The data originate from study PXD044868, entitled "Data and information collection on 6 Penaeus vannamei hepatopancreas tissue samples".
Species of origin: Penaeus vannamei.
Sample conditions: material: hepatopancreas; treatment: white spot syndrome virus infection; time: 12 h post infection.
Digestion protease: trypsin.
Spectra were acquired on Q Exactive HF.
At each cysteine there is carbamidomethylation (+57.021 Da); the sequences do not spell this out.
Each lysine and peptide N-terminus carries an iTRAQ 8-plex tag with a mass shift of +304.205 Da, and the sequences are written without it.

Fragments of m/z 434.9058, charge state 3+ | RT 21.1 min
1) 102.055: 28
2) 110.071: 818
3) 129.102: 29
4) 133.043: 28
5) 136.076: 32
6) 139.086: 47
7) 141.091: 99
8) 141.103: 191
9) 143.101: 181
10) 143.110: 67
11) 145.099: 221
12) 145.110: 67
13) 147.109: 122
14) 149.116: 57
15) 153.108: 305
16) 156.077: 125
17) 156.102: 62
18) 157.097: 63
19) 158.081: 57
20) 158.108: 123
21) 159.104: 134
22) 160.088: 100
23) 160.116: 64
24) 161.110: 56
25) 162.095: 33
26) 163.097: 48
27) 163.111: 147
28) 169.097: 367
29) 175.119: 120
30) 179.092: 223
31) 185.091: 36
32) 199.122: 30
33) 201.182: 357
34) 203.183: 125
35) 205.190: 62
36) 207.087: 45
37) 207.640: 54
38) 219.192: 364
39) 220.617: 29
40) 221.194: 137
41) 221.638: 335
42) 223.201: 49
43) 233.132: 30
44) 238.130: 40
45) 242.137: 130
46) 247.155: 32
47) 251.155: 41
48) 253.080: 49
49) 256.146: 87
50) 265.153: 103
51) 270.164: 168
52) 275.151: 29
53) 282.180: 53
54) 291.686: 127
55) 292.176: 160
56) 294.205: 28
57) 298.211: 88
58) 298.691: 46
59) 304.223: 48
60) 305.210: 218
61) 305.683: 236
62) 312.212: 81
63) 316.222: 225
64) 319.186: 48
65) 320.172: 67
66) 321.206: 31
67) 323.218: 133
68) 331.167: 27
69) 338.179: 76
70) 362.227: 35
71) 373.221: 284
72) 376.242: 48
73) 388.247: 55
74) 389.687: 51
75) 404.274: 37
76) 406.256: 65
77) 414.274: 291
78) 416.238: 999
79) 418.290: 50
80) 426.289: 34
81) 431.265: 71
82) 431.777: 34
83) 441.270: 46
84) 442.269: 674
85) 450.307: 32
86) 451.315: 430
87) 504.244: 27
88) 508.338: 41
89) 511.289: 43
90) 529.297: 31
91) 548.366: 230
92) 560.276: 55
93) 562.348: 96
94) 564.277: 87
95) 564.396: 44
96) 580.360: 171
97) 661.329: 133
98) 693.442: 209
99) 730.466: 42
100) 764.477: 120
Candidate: HSIPPEYR
Match confidence: 95%
Chemical formula: C52[13C]7H91N16[15N]O16 | Calculated monoisotopic mass: 1301.7035 Da | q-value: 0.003 | Protein's organism: Penaeus vannamei | Order not shown by the fragments: P5-E6
Explained peaks: 110.071 is immonium H | 442.269 is b1 | 221.638 is b1 2+ | 414.274 is a1 | 305.210 is intact tag | 661.329 is y5 | 175.119 is y1 | 265.153 is b2 2+ | 564.277 is y4 | 256.146 is b2-H2O 2+ | 338.179 is y2 | 320.172 is y2-H2O | 511.289 is b2-H2O | 136.076 is immonium Y | 529.297 is b2 | 102.055 is immonium E | 331.167 is y5 2+